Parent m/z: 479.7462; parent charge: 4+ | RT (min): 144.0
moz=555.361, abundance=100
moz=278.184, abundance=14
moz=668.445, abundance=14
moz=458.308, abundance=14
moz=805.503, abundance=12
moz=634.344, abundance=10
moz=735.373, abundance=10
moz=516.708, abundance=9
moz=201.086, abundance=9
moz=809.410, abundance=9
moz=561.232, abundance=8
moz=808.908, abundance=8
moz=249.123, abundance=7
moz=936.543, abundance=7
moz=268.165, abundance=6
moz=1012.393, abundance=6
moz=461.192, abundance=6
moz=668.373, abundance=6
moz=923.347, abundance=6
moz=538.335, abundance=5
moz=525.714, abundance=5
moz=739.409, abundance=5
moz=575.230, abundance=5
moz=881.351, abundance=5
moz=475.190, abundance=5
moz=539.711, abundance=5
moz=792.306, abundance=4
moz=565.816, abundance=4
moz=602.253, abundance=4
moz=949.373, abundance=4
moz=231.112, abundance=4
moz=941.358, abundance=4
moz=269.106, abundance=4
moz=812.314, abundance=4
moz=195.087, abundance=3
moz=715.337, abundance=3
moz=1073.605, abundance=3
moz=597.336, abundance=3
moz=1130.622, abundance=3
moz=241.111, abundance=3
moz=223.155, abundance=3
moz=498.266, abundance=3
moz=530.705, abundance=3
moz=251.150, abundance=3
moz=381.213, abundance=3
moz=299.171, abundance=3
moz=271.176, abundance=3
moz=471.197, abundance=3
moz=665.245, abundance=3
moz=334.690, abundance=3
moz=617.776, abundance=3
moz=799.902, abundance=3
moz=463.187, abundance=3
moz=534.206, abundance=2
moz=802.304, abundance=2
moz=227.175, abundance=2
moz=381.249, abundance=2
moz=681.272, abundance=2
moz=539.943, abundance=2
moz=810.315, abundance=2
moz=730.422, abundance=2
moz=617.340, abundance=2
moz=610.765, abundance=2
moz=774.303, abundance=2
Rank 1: VAEFSDHGHMHLPGLLR, probability 0.99
Formula: C85H130N26O23S; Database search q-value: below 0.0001; Protein's organism: Chlorobaculum tepidum; Precursor neutral mass: 1914.956 Da
What each peak is: y4 at 458.308 | y5 at 555.361 | y5^2 at 278.184 | y6 at 668.445 | y7 at 805.503 | y8 at 936.543 | y9 at 1073.605 | y10 at 1130.622 | y10^2 at 565.816 | y11^2 at 634.344 | y13^2 at 735.373 | y14^2 at 808.908 | y2-NH3 at 271.176 | y5-NH3 at 538.335 | y14-H2O^2 at 799.902 | internal HG at 195.087 | internal AE at 201.086 | internal HL-CO at 223.155 | internal LL at 227.175 | internal HM-CO at 241.111 | internal HL at 251.150 | internal LPG at 268.165 | internal HM at 269.106 | internal LPGL at 381.249 | internal HGHM at 463.187 | y14^2 isotope at 809.410

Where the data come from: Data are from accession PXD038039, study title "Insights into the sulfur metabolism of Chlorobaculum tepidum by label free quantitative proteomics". Source organism: Chlorobaculum tepidum TLS. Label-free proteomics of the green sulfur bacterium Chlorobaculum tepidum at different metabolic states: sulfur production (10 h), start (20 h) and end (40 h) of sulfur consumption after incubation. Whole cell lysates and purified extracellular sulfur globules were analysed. Sample conditions: material: whole cell lysate; time: 20 hours post incubation. Protease used: trypsin. Precursors were fragmented using HCD.